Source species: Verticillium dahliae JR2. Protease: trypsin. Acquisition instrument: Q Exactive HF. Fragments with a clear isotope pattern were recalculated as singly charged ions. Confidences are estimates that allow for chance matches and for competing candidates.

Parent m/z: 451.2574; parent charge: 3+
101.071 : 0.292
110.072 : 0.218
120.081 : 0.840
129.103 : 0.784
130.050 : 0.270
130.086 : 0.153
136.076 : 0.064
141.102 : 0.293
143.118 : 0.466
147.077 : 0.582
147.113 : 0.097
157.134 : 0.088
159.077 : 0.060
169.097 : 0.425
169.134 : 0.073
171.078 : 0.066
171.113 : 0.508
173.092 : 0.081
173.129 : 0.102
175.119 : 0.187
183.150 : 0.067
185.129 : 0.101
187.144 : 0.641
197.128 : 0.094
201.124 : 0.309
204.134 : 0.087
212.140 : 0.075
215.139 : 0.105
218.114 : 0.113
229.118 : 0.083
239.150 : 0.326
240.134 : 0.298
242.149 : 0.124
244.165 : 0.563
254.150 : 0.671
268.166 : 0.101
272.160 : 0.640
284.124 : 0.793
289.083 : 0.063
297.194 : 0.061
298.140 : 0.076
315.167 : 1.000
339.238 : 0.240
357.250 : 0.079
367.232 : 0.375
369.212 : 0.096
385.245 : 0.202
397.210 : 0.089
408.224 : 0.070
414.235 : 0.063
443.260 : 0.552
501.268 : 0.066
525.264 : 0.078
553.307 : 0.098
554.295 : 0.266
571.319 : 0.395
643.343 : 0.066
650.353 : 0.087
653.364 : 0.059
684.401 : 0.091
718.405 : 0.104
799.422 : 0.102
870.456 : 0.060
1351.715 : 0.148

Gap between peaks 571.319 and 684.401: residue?
The distance between the peaks is 113.082, which fits the residue mass of leucine or isoleucine (L/I), 113.084.

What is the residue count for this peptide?
Number of residues: 13.

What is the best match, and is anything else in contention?
VATLPADLQKPAQ - very strong

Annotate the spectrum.
- y1, 147.077
- y2, 218.114
- y3, 315.167
- y4, 443.260
- y5, 571.319
- y6, 684.401
- y7, 799.422
- y8, 870.456
- b2, 171.113
- b3, 272.160
- b4, 385.245
- y1-NH3, 130.050
- y3-NH3, 298.140
- y5-NH3, 554.295
- b3-H2O, 254.150
- b4-H2O, 367.232
- b7-H2O, 650.353
- a2, 143.118
- a3, 244.165
- a4, 357.250
- int. PA-CO, 141.102
- int. PA, 169.097
- int. AT, 173.092
- int. TL-CO, 187.144
- int. TL-H2O, 197.128
- int. DL-CO, 201.124
- int. TL, 215.139
- int. DL, 229.118
- int. LQ, 242.149
- int. PAD, 284.124
- int. KPA, 297.194
- int. LPAD, 397.210
- int. PADLQ, 525.264
- int. PADLQK, 653.364
- imm. Q, 101.071